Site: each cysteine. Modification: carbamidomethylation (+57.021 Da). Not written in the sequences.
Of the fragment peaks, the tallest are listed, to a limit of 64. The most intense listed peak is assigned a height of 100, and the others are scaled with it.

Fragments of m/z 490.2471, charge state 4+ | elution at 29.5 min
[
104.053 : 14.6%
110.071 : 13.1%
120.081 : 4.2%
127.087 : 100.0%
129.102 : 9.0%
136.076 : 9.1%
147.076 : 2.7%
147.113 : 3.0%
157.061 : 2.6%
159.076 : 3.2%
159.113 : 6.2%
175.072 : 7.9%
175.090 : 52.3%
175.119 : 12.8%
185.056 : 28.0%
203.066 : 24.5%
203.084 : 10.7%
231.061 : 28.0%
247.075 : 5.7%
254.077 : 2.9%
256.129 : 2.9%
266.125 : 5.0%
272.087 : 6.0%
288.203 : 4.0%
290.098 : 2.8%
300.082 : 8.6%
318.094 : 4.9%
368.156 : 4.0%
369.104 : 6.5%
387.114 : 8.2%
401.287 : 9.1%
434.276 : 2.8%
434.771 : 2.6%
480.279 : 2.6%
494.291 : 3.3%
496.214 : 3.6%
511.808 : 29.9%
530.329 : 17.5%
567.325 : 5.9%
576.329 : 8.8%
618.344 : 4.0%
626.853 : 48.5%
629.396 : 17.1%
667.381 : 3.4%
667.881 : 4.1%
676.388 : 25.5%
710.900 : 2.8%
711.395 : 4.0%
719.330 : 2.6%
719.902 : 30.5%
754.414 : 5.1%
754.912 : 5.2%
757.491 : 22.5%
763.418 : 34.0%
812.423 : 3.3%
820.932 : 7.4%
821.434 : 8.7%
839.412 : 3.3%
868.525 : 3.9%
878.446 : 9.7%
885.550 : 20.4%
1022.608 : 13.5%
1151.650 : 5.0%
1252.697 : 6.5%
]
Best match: AMDDSSVTEHQKVELLR, probability 99%
Monoisotopic mass: 1956.9575 Da; Precursor mass error: +0.9 ppm; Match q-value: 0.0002; Protein match: Carnitine O-acetyltransferase (CRAT, P43155); Location: 481-497; Species: Homo sapiens; Measured neutral mass: 1956.959 Da
Labelled peaks:
y1 175.119
y2 288.203
y3 401.287
y4 530.329
y5 629.396
y6 757.491
y7 885.550
y8 1022.608
y8^2 511.808
y9 1151.650
y9^2 576.329
y10 1252.697
y10^2 626.853
y11^2 676.388
y12^2 719.902
y13^2 763.418
y14^2 820.932
y15^2 878.446
b2 203.084
y7-NH3 868.525
y7-H2O^2 434.276
y9-H2O^2 567.325
y10-NH3^2 618.344
y11-H2O^2 667.381
y12-H2O^2 710.900
y12-NH3^2 711.395
y13-H2O^2 754.414
y13-NH3^2 754.912
y14-NH3^2 812.423
a2 175.090
int SS-CO 147.076
int SS-H2O 157.061
int SS 175.072
int DS-H2O 185.056
int DS 203.066
int DD 231.061
int MD 247.075
int HQ 266.125
int DSS-H2O 272.087
int DSS 290.098
int DDS-H2O 300.082
int DDS 318.094
int TEH 368.156
int TEHQ 496.214
immonium M 104.053
immonium H 110.071
y11-H2O^2 13C 667.881
y14^2 13C 821.434

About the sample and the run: The sample derives from Homo sapiens. Conditions of this sample: material: right atrium biopsy; clinical group: mitral valve regurgitation; fraction: 1. Proteins were cut into peptides with trypsin. The spectra come from Q Exactive, and fragmentation was by HCD.